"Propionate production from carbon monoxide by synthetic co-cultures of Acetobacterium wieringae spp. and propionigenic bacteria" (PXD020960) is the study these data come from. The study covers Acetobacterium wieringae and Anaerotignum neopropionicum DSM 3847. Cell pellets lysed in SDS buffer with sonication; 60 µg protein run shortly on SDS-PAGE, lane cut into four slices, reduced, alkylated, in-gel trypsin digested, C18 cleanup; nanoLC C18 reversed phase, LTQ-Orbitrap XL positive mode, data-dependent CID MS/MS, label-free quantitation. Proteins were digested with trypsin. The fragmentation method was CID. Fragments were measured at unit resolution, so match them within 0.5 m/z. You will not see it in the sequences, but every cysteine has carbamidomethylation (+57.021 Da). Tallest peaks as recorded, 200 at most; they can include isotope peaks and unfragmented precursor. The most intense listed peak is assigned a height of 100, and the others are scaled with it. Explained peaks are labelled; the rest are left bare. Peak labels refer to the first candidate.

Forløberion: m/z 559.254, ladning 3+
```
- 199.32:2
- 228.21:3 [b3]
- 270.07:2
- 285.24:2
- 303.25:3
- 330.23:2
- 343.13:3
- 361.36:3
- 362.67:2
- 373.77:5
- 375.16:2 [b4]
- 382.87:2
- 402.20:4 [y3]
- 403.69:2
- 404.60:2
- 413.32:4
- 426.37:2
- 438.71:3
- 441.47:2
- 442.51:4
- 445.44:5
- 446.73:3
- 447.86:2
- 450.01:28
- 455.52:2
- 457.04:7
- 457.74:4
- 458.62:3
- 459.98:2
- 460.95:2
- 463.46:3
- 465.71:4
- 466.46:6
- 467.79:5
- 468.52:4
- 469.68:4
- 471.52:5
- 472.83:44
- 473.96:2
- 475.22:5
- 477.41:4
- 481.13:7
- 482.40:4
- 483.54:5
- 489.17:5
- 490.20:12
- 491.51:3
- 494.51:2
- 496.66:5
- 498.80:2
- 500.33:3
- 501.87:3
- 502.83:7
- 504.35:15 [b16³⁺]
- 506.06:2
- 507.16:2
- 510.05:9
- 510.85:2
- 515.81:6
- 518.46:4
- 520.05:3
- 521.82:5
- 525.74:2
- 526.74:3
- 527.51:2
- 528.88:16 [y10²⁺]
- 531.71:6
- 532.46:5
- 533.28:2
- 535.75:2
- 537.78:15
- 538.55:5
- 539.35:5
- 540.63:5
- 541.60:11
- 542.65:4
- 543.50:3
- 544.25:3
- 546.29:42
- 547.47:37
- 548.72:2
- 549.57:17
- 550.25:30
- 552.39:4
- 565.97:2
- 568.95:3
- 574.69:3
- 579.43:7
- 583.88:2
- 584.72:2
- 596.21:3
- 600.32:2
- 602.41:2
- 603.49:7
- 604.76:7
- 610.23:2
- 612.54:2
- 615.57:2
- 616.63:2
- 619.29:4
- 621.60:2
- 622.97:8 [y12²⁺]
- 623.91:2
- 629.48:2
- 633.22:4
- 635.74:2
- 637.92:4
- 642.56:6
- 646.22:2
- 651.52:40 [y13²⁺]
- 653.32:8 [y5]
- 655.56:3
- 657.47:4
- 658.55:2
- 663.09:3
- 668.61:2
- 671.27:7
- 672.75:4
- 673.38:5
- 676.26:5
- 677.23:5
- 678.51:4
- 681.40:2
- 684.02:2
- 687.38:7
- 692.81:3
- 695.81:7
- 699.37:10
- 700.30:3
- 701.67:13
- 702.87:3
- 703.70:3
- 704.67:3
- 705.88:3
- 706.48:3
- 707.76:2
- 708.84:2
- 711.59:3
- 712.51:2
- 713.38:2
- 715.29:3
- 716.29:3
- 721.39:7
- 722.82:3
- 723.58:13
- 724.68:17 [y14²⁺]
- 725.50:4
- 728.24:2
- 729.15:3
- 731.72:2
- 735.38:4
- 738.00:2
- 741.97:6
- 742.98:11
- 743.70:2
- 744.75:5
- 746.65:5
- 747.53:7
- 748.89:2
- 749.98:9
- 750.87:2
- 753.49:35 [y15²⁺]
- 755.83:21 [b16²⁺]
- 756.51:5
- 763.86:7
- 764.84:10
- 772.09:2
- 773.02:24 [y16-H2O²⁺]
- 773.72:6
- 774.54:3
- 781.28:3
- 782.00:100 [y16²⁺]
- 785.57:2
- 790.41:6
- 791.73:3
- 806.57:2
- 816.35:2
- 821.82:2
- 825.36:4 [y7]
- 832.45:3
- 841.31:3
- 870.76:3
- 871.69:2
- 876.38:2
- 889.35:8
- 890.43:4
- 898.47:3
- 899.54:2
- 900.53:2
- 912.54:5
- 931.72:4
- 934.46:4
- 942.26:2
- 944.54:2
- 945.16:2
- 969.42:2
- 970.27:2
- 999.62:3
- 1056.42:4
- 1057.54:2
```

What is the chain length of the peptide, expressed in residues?
Its length is 17 residues.

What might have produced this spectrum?
IGGM[+15.9949]GSTGSSTANHVHF - 99%

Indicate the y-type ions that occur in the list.
y3, y5, y7, y10, y12, y13, y14, y15 and y16.

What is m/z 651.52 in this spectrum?
The peak at m/z 651.52 belongs to y13²⁺, i.e. the last 13 residues (GSTGSSTANHVHF), charge 2+.

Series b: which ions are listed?
b3, b4 and b16.